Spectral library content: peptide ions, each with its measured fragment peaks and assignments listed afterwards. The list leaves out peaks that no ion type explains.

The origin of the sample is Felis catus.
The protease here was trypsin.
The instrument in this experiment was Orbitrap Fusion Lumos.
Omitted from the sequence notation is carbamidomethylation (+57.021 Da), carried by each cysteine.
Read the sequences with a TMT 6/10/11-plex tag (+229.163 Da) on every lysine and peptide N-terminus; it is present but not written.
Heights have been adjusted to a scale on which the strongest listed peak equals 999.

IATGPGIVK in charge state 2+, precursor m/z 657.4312
230.1697 999 whole tag
315.2589 197 a1
343.2539 310 b1
358.2651 229 y1-H2O
376.2754 587 y1
414.2917 267 b2
475.3440 210 y2
515.3392 160 b3
572.3596 183 b4
742.4995 137 y5
799.5178 98 y6
839.5211 78 b7
971.6075 98 y8
ID confidence: high, 99%

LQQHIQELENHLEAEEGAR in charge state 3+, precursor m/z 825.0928
110.0710 823 imm. H
230.1700 976 whole tag
343.2549 269 b1
368.7186 916 b4 2+
425.2594 262 b5 2+
471.3123 210 b2
489.2888 345 b6 2+
506.2514 183 y9 2+
553.8126 770 b7 2+
599.3716 999 b3
610.3522 369 b8 2+
632.3002 645 y6
674.8771 347 b9 2+
708.4359 286 a4
731.8972 306 b10 2+
736.4319 710 b4
761.3420 803 y7
819.4187 455 p-NH3 3+
849.5166 437 b5
874.4265 942 y8
912.9730 222 b13-NH3 2+
937.9555 225 y16 2+
977.5729 314 b6
1011.4850 308 y9
1125.5271 471 y10
1254.5756 276 y11
1367.6492 243 y12
1496.6973 283 y13
ID confidence: high, 99%

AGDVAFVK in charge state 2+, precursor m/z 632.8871
230.1701 999 whole tag
273.2116 115 a1
301.2075 137 b1
376.2758 586 y1
473.2559 737 b3
475.3452 204 y2
572.3234 197 b4
622.4126 195 y3
643.3610 314 b5
693.4499 291 y4
762.4336 150 a6
790.4294 334 b6
792.5184 531 y5
889.4966 306 b7
964.5637 232 y7
ID confidence: high, 99%

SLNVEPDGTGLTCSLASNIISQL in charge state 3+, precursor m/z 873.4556
201.1231 33 int SL
202.0817 54 int SN
213.0866 51 int PD
216.0975 155 int SQ
230.1700 35 whole tag
242.1496 89 y2-H2O
243.1337 99 y2-NH3
260.1600 49 y2
270.1081 60 int PDG
272.1602 43 int TGL
273.1194 41 int ASN
315.1659 60 int SNI
317.2025 39 b1
330.1656 60 y3-NH3
347.1923 58 y3
386.2032 51 int LASN
430.2862 52 b2
544.3289 230 b3
615.4023 73 a4
643.3973 293 b4
744.4450 81 a5
772.4397 999 b5
984.5192 115 b7
1041.5400 61 b8
1142.5867 75 b9
1199.6079 177 b10
1312.6917 79 b11
1413.7325 42 b12
ID confidence: high, 99%

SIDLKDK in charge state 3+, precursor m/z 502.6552
230.1700 692 whole tag
317.2025 94 b1
376.2756 664 y1
481.3257 999 y4 2+
491.3022 109 y2
496.6521 95 p-H2O 3+
508.3318 113 b5 2+
538.8391 159 y5 2+
545.3109 756 b3
565.8446 402 b6 2+
595.3801 127 y6 2+
658.3923 84 b4
ID confidence: high, 99%